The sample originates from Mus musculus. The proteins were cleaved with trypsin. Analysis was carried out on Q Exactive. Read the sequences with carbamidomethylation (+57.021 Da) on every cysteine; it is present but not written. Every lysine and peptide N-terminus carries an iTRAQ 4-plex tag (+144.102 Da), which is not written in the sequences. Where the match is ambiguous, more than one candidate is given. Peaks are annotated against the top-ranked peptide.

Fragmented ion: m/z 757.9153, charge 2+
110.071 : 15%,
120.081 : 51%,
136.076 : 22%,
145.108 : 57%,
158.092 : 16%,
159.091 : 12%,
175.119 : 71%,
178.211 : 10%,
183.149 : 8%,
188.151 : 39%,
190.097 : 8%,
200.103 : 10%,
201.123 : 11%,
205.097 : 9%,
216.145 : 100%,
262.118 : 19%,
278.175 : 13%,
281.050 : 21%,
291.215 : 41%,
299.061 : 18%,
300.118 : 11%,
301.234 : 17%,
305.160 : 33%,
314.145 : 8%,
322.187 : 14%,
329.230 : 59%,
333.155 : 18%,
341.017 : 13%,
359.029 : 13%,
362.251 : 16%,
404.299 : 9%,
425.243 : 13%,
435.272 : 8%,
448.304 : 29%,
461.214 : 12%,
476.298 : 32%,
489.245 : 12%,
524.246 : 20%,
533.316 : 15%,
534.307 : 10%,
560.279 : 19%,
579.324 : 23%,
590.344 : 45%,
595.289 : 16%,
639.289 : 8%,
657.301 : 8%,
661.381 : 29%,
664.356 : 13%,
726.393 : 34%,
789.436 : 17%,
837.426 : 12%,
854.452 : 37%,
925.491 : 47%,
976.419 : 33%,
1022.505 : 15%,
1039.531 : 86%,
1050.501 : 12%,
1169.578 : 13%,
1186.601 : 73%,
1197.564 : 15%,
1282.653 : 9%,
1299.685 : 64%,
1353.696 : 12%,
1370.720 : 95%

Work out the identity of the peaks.
- 175.119: y1
- 322.187: y2
- 435.272: y3
- 579.324: y5
- 726.393: y6
- 854.452: y7
- 925.491: y8
- 1039.531: y9
- 1186.601: y10
- 1299.685: y11
- 216.145: b1
- 329.230: b2
- 476.298: b3
- 590.344: b4
- 661.381: b5
- 789.436: b6
- 158.092: y1-NH3
- 305.160: y2-NH3
- 837.426: y7-NH3
- 1022.505: y9-NH3
- 1169.578: y10-NH3
- 1282.653: y11-NH3
- 188.151: a1
- 301.234: a2
- 448.304: a3
- 200.103: int. AQ
- 201.123: int. SI
- 205.097: int. FG
- 262.118: int. FN
- 314.145: int. NAQ
- 333.155: int. FNA
- 461.214: int. FNAQ
- 120.081: immonium F
- 145.108: whole tag

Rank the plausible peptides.
ALFNAQFGSIFR
Certainty: high
Next best: none close